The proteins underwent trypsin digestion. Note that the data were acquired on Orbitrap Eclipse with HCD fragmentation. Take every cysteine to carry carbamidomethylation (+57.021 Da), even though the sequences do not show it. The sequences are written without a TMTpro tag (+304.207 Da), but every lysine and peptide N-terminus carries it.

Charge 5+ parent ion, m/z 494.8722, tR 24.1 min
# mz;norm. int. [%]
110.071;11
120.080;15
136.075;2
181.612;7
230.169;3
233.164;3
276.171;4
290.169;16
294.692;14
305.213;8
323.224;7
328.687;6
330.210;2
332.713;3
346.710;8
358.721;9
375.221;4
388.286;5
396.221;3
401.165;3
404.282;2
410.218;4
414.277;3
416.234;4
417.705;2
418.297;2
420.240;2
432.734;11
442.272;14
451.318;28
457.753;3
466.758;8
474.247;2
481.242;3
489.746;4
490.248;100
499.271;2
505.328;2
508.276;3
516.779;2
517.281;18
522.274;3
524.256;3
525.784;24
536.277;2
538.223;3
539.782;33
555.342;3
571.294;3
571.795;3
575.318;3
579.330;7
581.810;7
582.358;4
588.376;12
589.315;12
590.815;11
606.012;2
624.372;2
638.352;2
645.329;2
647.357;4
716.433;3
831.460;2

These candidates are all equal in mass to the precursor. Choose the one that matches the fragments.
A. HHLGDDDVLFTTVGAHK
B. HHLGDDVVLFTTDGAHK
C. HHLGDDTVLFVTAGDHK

Option: B; peptide: HHLGDDVVLFTTDGAHK. Count the b and y ions that match: 13 for A, 21 for B and 13 for C.

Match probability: 99%
Ion assignments: y(1) = 451.32; y(2) = 588.38; y(2)(2+) = 294.69; y(3)(2+) = 330.21; y(4) = 716.43; y(4)(2+) = 358.72; y(5) = 831.46; y(5)(2+) = 416.23; y(6)(2+) = 466.76; y(7)(2+) = 517.28; y(8)(2+) = 590.82; y(9)(2+) = 647.36; b(1) = 442.27; b(2) = 579.33; b(2)(2+) = 290.17; b(3)(2+) = 346.71; b(4)(2+) = 375.22; b(5)(2+) = 432.73; b(6)(2+) = 490.25; b(7)(2+) = 539.78; b(8)(2+) = 589.32; y(6)-H2O(2+) = 457.75; y(7)-H2O(2+) = 508.28; y(8)-H2O(2+) = 581.81; y(9)-H2O(2+) = 638.35; b(6)-H2O(2+) = 481.24; a(1) = 414.28; internal LGDD = 401.17; imm H = 110.07; imm F = 120.08; intact tag = 305.21